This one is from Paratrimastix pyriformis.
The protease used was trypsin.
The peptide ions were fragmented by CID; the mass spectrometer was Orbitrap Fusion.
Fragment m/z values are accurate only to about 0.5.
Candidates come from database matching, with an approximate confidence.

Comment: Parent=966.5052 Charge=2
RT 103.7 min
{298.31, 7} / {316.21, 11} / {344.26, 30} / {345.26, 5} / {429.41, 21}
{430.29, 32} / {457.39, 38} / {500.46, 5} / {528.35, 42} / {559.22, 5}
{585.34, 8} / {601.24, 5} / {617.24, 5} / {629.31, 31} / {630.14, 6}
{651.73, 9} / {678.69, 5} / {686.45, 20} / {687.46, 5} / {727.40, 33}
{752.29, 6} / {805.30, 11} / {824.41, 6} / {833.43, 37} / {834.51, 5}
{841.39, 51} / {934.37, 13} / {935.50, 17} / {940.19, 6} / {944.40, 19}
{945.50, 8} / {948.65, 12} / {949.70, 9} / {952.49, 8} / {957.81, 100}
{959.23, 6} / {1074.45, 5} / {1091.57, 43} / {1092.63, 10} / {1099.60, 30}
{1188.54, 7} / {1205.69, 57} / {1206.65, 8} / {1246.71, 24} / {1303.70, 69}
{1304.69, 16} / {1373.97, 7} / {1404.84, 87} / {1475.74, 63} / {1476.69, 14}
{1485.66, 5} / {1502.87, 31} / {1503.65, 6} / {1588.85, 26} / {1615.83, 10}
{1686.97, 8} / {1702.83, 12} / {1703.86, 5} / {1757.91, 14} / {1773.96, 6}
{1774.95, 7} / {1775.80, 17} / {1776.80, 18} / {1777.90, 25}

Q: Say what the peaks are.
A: 430.29 y_4 | 559.22 y_5 | 727.40 y_7 | 841.39 y_8 | 1099.60 y_10 | 1246.71 y_11 | 1303.70 y_12 | 1404.84 y_13 | 1475.74 y_14 | 1588.85 y_15 | 344.26 b_1 | 457.39 b_2 | 528.35 b_3 | 629.31 b_4 | 686.45 b_5 | 833.43 b_6 | 1091.57 b_8 | 1205.69 b_9 | 1502.87 b_12 | 1615.83 b_13 | 1686.97 b_14 | 1757.91 b_15 | 824.41 y_8-NH3 | 952.49 y_9-H2O | 944.40 b_7-H2O | 1074.45 b_8-NH3 | 1188.54 b_9-NH3 | 1485.66 b_12-NH3 | 316.21 a_1 | 429.41 a_2 | 500.46 a_3 | 957.81 precursor-H2O++ | 630.14 b_4 isotope | 687.46 b_5 isotope | 834.51 b_6 isotope | 1092.63 b_8 isotope | 1206.65 b_9 isotope | 1304.69 y_12 isotope | 1476.69 y_14 isotope

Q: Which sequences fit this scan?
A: (tmt)-NLATGFEENPAEIAAR (99%)

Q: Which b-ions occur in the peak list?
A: b1, b2, b3, b4, b5, b6, b8, b9, b12, b13, b14 and b15.

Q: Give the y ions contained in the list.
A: y4, y5, y7, y8, y10, y11, y12, y13, y14 and y15.

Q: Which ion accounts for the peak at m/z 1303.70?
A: Peak at m/z 1303.70, assigned y_12: the last 12 residues (GFEENPAEIAAR), charge 1+.

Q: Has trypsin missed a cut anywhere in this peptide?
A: No missed cleavages.